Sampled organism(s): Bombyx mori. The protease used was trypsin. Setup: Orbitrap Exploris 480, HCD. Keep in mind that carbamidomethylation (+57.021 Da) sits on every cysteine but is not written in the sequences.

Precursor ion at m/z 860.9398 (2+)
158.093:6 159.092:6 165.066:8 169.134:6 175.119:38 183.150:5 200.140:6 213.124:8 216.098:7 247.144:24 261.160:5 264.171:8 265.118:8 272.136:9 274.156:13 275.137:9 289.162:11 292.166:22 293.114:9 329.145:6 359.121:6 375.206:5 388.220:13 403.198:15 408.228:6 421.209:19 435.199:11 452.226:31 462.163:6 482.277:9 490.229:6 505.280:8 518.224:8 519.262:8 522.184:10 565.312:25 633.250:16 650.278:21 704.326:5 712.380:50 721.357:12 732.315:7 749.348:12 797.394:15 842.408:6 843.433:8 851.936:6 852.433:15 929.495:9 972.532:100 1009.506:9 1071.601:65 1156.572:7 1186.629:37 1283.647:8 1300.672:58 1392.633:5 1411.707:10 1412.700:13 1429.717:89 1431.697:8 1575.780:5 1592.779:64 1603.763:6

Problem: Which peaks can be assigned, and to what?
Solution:
175.119  y1 +R
289.162  y2 +N
452.226  y3 +Y
565.312  y4 +I
712.380  y5 +F
972.532  y7 +LF
1071.601  y8 +V
1186.629  y9 +D
1300.672  y10 +N
1429.717  y11 +E
1592.779  y12 +Y
292.166  b2 +KY
421.209  b3 +E
650.278  b5 +ND
749.348  b6 +V
1009.506  b8 +LF
1156.572  b9 +F
158.093  y1-NH3
272.136  y2-NH3
435.199  y3-NH3
1283.647  y10-NH3
1411.707  y11-H2O
1412.700  y11-NH3
274.156  b2-H2O
275.137  b2-NH3
403.198  b3-H2O
518.224  b4-NH3
633.250  b5-NH3
732.315  b6-NH3
264.171  a2
721.357  a6
851.936  p-H2O 2+
852.433  p-NH3 2+
261.160  internal-LF
265.118  internal-YE-CO
293.114  internal-YE
329.145  internal-NDV
359.121  internal-END
408.228  internal-LFF
522.184  internal-YEND

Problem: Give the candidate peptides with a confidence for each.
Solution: KYENDVLFFIYNR (99%)

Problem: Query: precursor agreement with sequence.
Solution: The theoretical value, m/z 860.9383, yields a relative error of +1.7 ppm.